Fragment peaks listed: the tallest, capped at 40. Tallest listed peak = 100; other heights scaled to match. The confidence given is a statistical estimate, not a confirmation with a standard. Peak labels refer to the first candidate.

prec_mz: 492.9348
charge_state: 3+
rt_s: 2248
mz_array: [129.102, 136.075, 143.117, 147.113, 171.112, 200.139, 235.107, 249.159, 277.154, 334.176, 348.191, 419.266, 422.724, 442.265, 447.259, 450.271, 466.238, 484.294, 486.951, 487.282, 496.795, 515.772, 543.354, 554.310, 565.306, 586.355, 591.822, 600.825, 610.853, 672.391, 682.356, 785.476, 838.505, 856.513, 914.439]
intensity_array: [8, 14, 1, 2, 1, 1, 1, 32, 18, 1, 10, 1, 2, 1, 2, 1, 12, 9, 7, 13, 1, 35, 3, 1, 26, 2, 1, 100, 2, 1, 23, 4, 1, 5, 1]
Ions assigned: 422.724 = y8++; 466.238 = y9++ +S; 515.772 = y10++ +V; 565.306 = y11++ +V; 600.825 = y12++ +A; 682.356 = y13++ +Y; 277.154 = b2 +LY; 348.191 = b3 +A; 447.259 = b4 +V; 914.439 = y9-NH3; 591.822 = y12-H2O++; 249.159 = a2; 419.266 = a4; 143.117 = AV-CO internal; 171.112 = AV internal; 235.107 = YA internal; 334.176 = YAV internal; 136.075 = imm(Y)
Call: LYAVVSSRPGQSGR
How sure: 0.99
Other possibilities: none close
Modifications: none | Elemental formula: C63H105N21O20 | Calculated mass: 1475.7845 Da | Intensity explained: 82%
Probably co-isolated: KALEPVSLK (2+), giving 147.113 = y1; 200.139 = b2; 442.265 = b4; 672.391 = y6; 785.476 = y7; 838.505 = b8; 856.513 = y8

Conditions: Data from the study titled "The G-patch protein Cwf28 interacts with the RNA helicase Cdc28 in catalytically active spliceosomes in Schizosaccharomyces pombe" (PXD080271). Origin (species): Schizosaccharomyces pombe. Conditions of this sample: strain: h- cwf28-TAP::KanMX4; genotype: Cwf28 C-terminally TAP-tagged; material: tandem affinity purification eluate from cells; treatment: bait: Cwf28-TAP; medium: YE + 5S, 32 °C; extract: tandem affinity purification, tryptic digest. Protein cleavage by trypsin. Note that the data were acquired on LTQ Orbitrap Elite with HCD fragmentation.